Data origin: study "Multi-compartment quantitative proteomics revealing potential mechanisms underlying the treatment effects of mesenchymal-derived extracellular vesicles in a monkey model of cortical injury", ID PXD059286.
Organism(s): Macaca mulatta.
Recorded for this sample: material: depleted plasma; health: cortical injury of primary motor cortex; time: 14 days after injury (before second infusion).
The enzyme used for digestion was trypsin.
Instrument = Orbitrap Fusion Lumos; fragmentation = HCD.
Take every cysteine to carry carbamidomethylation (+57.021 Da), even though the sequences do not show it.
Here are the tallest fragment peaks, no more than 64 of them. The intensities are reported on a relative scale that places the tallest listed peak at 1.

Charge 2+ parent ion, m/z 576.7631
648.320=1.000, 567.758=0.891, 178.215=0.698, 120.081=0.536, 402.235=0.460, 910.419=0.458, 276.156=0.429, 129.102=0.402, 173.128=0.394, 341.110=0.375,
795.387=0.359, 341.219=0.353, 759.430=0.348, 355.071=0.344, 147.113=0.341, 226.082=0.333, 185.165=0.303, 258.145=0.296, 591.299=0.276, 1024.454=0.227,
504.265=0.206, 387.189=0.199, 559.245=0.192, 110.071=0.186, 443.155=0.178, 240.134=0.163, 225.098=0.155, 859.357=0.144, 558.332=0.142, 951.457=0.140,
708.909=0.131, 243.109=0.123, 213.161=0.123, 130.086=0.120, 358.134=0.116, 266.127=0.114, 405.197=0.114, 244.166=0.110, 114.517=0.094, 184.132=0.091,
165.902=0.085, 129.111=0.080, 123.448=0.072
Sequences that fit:
* QNDFGSVEEK, confident
Theoretical neutral mass: 1151.5095 Da | Share of listed intensity explained: 60% | Cleavages seen: 9 of 9 | Neutral mass: 1151.512 Da | Residues the ladder does not order: none
Peak assignments: 147.11 y1; 276.16 y2; 405.20 y3; 504.27 y4; 591.30 y5; 648.32 y6; 795.39 y7; 910.42 y8; 1024.45 y9; 243.11 b2; 358.13 b3; 129.10 y1-H2O; 130.09 y1-NH3; 258.15 y2-H2O; 387.19 y3-H2O; 225.10 b2-H2O; 226.08 b2-NH3; 341.11 b3-NH3; 859.36 b8-H2O; 567.76 precursor-H2O^2+; 120.08 Imm-F